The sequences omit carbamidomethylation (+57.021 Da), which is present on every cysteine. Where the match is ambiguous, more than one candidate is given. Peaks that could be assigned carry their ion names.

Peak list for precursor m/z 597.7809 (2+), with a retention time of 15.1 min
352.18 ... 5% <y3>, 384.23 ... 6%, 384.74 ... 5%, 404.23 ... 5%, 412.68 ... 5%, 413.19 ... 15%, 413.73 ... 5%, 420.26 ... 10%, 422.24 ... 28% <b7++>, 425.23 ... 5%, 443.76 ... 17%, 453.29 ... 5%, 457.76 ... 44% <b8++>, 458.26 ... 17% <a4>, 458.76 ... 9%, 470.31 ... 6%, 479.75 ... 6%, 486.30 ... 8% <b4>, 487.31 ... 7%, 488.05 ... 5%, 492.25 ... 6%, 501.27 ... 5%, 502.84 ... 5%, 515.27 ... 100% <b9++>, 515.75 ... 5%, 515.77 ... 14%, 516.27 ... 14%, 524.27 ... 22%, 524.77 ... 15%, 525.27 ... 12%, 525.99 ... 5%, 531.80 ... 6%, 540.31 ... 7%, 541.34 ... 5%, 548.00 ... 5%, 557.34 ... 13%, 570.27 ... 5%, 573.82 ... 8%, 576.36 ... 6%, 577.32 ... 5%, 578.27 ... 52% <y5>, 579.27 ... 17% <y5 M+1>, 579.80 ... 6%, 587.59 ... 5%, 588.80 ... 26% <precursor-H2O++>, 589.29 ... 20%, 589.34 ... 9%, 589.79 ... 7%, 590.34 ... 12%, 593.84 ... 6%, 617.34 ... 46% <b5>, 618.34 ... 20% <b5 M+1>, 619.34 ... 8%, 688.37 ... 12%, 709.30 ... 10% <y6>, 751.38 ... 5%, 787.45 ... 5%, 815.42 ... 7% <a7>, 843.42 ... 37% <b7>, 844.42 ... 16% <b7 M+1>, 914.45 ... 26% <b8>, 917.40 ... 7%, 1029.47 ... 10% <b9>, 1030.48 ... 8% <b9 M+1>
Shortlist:
1. NRKSMPEADF [99%]
Error: -2.2 ppm
Backbone bonds with an ion: 5 of 9
Source protein: Dihydropteridine reductase (QDPR, P09417)
Observed mass: 1193.547 Da

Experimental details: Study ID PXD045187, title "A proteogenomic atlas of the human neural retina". Source species: Homo sapiens. The sample was digested using chymotrypsin. Run on timsTOF Pro 2. Fragment masses are of low resolution, good to about 0.5 m/z.